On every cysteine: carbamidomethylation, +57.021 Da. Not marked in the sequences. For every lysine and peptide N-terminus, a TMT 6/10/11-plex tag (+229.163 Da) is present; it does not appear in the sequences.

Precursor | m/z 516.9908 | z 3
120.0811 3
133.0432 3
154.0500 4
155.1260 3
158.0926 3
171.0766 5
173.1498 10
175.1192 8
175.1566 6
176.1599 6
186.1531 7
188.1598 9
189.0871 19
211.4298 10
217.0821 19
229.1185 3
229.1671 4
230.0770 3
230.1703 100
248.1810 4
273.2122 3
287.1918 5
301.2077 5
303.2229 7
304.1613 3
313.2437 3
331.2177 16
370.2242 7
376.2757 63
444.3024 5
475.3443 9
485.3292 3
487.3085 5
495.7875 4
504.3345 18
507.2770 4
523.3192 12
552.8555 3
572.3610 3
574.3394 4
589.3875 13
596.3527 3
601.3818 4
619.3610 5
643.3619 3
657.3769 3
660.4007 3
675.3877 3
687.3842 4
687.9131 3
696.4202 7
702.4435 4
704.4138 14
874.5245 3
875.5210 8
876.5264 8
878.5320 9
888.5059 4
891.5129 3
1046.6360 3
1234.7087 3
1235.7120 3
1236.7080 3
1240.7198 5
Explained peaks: 230.1703 -> intact tag, 376.2757 -> y1, 504.3345 -> y2, 331.2177 -> b1, 523.3192 -> b5²⁺, 303.2229 -> a1, 487.3085 -> y2-NH3, 444.3024 -> b2, 619.3610 -> y3
Peptide candidates:
#1 TIKEDQK, probability 0.95
Mods: only the fixed ones | Chemical formula: C60[13C]12H124N13[15N]3O20 | Monoisotopic mass: 1547.9491 Da | Share of listed intensity explained: 44% | Backbone bonds with an ion: 5 of 6 | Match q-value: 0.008 | Protein: Apoptosis-inducing factor 1, mitochondrial (Aifm1, Q9Z0X1) | Residues: 86-92 | Taxon: Mus musculus | Observed mass: 1547.951 Da | Order taken from the database: K3-E4

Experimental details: Taxon: Mus musculus. The proteins underwent trypsin digestion. Spectrometer: Q Exactive HF.